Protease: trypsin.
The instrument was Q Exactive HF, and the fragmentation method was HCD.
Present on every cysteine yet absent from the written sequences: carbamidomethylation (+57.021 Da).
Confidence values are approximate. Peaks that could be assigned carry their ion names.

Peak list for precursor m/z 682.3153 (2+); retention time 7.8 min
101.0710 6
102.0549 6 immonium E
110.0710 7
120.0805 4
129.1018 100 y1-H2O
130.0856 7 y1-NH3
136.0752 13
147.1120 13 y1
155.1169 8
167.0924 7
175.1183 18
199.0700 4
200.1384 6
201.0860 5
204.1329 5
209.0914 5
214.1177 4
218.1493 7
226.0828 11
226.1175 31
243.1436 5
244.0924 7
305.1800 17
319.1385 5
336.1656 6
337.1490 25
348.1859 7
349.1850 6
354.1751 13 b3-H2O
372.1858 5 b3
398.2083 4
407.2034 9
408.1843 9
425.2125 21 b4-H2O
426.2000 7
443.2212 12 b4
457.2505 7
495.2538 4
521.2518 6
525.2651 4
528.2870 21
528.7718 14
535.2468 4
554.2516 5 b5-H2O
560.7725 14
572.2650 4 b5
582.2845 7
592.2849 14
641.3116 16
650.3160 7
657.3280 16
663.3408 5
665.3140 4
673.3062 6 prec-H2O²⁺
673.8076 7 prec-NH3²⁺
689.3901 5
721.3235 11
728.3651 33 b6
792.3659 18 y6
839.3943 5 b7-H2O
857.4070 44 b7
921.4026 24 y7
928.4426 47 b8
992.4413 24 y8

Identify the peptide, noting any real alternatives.
IEEAEREAECK
Confidence in the match: highly likely

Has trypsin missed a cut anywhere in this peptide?
Cleavage did not occur after R6; the total is 1.

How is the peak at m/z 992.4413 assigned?
m/z 992.4413 is y8: the last 8 residues (AEREAECK), charge 1+.

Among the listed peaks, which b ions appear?
b3, b4, b5, b6, b7 and b8.

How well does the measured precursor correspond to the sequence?
Against the calculated m/z of 682.3115, the error is +5.5 ppm.